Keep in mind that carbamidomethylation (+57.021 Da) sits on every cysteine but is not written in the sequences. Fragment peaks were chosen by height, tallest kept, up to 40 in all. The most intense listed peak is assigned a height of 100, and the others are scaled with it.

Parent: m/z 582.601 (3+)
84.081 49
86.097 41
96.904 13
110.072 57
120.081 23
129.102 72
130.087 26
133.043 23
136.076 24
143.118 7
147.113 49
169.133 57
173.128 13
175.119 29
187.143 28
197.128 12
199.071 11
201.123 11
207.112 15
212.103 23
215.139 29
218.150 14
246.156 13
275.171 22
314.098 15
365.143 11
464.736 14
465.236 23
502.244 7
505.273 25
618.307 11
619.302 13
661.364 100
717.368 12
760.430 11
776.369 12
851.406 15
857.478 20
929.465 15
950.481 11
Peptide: VCHMNSCPVGVTTQR, 90%
Mods: only the fixed ones
Chemical formula: C69H116N24O23S3
Explained intensity: 28%
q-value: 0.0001
Annotated peaks:
* 110.072 = imm(H)
* 133.043 = imm(C(cam))
* 175.119 = y1
* 365.143 = b6++
* 505.273 = y4
* 661.364 = y6
* 760.430 = y7
* 857.478 = y8

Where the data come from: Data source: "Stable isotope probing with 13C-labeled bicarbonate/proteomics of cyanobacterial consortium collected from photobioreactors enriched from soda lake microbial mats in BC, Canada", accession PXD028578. The sample: organism: cyanobacterial consortium (Candidatus Phormidium alkaliphilum with heterotrophic bacteria); material: cell pellet; treatment: 13C-bicarbonate (2% 13C); setting: stirred photobioreactor, 16:8 h light:dark. Protein cleavage by trypsin. MS instrument: Q Exactive | fragmentation: HCD.